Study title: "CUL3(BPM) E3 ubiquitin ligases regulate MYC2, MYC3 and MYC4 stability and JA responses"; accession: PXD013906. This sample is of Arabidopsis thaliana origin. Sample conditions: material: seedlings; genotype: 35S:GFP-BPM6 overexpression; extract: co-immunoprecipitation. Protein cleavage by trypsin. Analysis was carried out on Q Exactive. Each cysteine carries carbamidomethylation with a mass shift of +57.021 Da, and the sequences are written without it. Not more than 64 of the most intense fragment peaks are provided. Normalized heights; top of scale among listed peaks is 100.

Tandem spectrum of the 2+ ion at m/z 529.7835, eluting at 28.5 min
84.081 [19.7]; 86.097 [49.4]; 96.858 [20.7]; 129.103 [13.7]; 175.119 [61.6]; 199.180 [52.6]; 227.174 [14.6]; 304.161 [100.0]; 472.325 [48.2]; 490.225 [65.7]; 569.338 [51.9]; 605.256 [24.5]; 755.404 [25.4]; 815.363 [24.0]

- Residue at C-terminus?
  Arginine, R.

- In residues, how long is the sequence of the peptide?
  Peptide length = 9 residues.

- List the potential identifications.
  LIARDGEER [99%]

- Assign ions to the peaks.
  175.119 is y1, 304.161 is y2, 490.225 is y4, 605.256 is y5, 227.174 is b2, 569.338 is b5, 755.404 is b7, 815.363 is y7-NH3, 199.180 is a2, 86.097 is Imm-L/I